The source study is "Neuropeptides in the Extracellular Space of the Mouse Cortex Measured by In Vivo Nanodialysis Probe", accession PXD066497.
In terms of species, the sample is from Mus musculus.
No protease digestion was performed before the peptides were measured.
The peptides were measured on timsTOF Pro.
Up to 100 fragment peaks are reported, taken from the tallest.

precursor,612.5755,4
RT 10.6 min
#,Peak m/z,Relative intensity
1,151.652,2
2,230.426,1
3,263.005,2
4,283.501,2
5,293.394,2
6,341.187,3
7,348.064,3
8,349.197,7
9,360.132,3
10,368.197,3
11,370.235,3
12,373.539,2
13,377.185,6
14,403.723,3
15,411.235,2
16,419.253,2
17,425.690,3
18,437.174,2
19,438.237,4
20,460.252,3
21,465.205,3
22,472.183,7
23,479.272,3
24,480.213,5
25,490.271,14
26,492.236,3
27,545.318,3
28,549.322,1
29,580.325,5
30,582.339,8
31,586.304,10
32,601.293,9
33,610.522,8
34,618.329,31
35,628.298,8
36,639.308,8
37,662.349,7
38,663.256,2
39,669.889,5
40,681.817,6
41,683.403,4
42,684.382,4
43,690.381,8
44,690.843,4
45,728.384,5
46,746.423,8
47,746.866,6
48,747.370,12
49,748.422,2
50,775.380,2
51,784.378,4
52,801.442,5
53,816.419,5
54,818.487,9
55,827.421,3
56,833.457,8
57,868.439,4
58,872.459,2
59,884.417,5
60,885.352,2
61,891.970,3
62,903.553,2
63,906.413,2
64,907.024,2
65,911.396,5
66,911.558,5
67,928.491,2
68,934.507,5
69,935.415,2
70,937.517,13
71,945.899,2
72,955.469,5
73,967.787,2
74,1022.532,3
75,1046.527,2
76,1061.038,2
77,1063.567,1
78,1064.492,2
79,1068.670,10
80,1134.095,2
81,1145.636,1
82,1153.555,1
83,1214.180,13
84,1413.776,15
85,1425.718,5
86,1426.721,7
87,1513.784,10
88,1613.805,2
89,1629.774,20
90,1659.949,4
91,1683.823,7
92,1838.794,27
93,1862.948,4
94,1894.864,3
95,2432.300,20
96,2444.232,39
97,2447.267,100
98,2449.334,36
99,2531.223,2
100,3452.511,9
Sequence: ALRFTTKHLNDESTSKQIRAM (90%)
Mods: none | Protein: CYFIP-related Rac1 interactor A (Cyria, Q8BHZ0) | Location: 301-321 | Neutral mass: 2446.273 Da
Peak annotations:
| m/z | ion |
|---|---|
| 341.187 | y9^3 |
| 377.185 | y3 |
| 480.213 | int HLND |
| 490.271 | y4 |
| 601.293 | y5-NH3 |
| 618.329 | y5 |
| 681.817 | y12-NH3^2 |
| 690.381 | b6 |
| 746.423 | y6 |
| 746.866 | y13^2 |
| 801.442 | b7-NH3 |
| 816.419 | y7-NH3 |
| 818.487 | b7 |
| 833.457 | y7 |
| 934.507 | y8 |
| 937.517 | b8-H2O |
| 1426.721 | b12 |
| 1513.784 | b13 |
| 1629.774 | y14 |
| 1683.823 | b15-H2O |